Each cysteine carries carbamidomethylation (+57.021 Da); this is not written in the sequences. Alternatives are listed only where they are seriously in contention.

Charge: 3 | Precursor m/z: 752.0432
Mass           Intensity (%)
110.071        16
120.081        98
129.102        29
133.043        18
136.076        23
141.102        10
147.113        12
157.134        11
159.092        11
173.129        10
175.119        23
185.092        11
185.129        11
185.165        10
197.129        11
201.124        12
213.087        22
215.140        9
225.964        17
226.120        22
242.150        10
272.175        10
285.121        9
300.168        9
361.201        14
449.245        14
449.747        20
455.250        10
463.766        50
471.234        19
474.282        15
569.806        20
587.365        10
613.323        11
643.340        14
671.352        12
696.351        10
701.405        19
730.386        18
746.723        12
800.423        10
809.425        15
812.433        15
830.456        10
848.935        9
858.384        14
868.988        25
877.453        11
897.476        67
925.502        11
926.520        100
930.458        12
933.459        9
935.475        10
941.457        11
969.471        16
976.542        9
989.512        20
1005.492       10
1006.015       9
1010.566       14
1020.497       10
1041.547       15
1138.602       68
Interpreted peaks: 175.119 = y1, 361.201 = y2, 474.282 = y3, 587.365 = y4, 701.405 = y5, 926.520 = y7, 463.766 = y7++, 1041.547 = y8, 1138.602 = y9, 569.806 = y9++, 643.340 = y10++, 300.168 = b2, 471.234 = b4, 696.351 = b6, 809.425 = b7, 969.471 = b8, 812.433 = y6-NH3, 455.250 = y7-NH3++, 272.175 = a2, 185.092 = int PD-CO, 213.087 = int PD, 226.120 = int PQ, 242.150 = int QL, 120.081 = F immonium, 133.043 = C(cam) immonium, 159.092 = W immonium
Assignment: IWGNPQLCFPDPQNIIWR
Estimated confidence: very high, 99%
Modified residues: only the fixed ones | Elemental formula: C105H152N28O26S | Bonds covered: 13 of 17 | Specificity: one end was not made by the enzyme | Residues the ladder does not order: I1-W2, G3-N4, P5-Q6, P12-Q13

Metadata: Origin (species): Scophthalmus maximus. Sample conditions: material: liver lipid droplets; time: 48 hours post-injection; treatment: PBS injection (control). For digestion, trypsin was used. Spectra from Q Exactive HF, fragmentation method HCD.